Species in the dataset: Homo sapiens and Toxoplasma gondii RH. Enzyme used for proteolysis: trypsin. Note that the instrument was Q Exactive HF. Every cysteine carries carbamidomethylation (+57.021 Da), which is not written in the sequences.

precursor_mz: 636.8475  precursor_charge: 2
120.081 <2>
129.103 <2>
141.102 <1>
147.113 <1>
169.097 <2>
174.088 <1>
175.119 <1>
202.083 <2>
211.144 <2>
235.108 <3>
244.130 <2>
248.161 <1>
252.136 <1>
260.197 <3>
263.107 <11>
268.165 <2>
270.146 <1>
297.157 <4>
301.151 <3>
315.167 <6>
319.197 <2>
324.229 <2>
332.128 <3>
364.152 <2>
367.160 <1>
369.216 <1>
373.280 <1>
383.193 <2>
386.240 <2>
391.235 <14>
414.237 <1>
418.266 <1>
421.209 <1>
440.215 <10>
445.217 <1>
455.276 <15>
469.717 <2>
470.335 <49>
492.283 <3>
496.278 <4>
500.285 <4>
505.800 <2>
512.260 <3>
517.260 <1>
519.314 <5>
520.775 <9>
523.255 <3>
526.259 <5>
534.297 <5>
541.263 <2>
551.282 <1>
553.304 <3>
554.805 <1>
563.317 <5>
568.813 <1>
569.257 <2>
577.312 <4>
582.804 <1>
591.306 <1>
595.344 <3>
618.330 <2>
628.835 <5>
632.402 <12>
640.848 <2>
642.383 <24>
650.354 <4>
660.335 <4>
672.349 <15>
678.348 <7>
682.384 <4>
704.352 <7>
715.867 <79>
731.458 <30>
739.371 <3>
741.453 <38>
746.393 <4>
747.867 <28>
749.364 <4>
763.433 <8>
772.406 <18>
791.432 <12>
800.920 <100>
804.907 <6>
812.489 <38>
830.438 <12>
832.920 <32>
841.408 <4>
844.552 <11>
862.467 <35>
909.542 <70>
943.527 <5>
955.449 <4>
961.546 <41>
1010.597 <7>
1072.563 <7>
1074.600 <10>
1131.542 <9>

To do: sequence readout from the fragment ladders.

Precursor at m/z 636.8475 and 2+, hence neutral mass 1271.680 Da.

With water plus a proton (19.018) as the starting point, the y ladder from the C-terminus reads:
y1 147.113: +128.095 = K
y2 260.197: +113.084 = L/I
y3 373.280: +113.083 = L/I
y4 470.335: +97.055 = P
y6 642.383: +172.048 = possibly D + G (order not shown)
y7 741.453: +99.070 = V
y8 812.489: +71.036 = A
y9 909.542: +97.053 = P
y10 1010.597: +101.055 = T
MH+ exceeds the last y ion by 262.09, corresponding to possibly D + F, or M + M (order not shown)

Starting from a proton (1.007), the b series reads from the N-terminus:
b2 263.107: +262.100 = possibly D + F, or M + M (order not shown)
b3 364.152: +101.045 = T

What the steps support is {262.100}TPAV{172.048}PLLK; they leave the rest open. Any L could be I.

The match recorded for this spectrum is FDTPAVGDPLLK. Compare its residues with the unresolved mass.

262.100 Da is FD, whose residues add up to 262.095.
172.048 Da is GD, whose residues add up to 172.048.
Peptide mass: 1271.676 Da (calculated).

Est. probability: 0.99
Peak annotations:
m/z 120.081: immonium F
m/z 129.103: y1-H2O
m/z 147.113: y1
m/z 235.108: a2
m/z 252.136: TPA-H2O internal
m/z 260.197: y2
m/z 263.107: b2
m/z 268.165: PAV internal
m/z 270.146: TPA internal
m/z 324.229: PLL internal
m/z 364.152: b3
m/z 369.216: TPAV internal
m/z 373.280: y3
m/z 383.193: GDPL internal
m/z 440.215: PAVGD internal
m/z 455.276: y9(2+)
m/z 470.335: y4
m/z 505.800: y10(2+)
m/z 554.805: y11-NH3(2+)
m/z 563.317: y11(2+)
m/z 642.383: y6
m/z 741.453: y7
m/z 812.489: y8
m/z 909.542: y9
m/z 1010.597: y10